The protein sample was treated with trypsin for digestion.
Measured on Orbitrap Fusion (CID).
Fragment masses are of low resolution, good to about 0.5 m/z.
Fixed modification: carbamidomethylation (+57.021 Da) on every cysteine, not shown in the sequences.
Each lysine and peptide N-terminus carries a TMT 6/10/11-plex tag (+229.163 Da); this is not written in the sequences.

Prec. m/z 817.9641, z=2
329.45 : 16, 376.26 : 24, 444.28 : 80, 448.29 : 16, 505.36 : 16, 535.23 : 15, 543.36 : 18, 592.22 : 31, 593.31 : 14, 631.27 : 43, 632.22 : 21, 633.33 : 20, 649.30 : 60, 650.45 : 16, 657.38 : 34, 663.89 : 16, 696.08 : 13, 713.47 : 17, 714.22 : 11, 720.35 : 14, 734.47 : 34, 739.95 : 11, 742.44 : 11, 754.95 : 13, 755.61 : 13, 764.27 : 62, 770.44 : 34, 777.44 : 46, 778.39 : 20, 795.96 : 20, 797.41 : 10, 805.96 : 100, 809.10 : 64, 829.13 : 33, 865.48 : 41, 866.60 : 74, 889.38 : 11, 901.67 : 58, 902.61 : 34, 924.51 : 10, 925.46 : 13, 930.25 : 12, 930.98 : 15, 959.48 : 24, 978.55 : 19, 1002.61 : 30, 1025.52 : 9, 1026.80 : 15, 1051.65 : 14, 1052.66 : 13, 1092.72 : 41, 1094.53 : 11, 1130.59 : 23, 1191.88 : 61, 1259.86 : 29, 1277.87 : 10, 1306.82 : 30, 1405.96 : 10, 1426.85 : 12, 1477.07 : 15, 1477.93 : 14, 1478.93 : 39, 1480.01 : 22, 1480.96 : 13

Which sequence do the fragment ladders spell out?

With m/z 817.9641 and charge 2+, the precursor has a neutral mass of 1633.914 Da.

y ladder, read from the C-terminal end, beginning with water plus a proton (19.018):
y1 376.26: +357.24 = K(+229.16)
y2 505.36: +129.10 = E
y4 734.47: +229.11 = a gap consistent with D + N, or Q + T
y5 865.48: +131.01 = M
y6 978.55: +113.07 = L/I
y7 1092.72: +114.17 = N
y8 1191.88: +99.16 = V
y9 1306.82: +114.94 = D
Last y ion to MH+: 328.10 = V with the terminal +229.16

b series (read from the N-terminus; start 1.007, a proton):
b1 329.45: +328.44 = V with the terminal +229.16
b2 444.28: +114.83 = D
b3 543.36: +99.08 = V
b4 657.38: +114.02 = N
b5 770.44: +113.06 = L/I
b6 901.67: +131.23 = M
b7 1002.61: +100.94 = T
b8 1130.59: +127.98 = Q
b9 1259.86: +129.27 = E
From the final b ion to the whole peptide (MH+ minus water): 357.05 = K(+229.16)

The assignment is VDVNLMTQEK, and calculation gives its mass as 1633.911 Da. The mass differences alone cannot distinguish L from I.

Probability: 0.99
Marked peaks: b2 at 444.28, precursor-H2O++ at 809.10, y8 at 1191.88, b6 at 901.67, y7 at 1092.72, y5 at 865.48, b5 at 770.44, b4 at 657.38, b6 iso1 at 902.61, y4 at 734.47, b7 at 1002.61, y9 at 1306.82, b9 at 1259.86, y1 at 376.26, b8 at 1130.59, y6 at 978.55, b3 at 543.36, b1 at 329.45, y2 at 505.36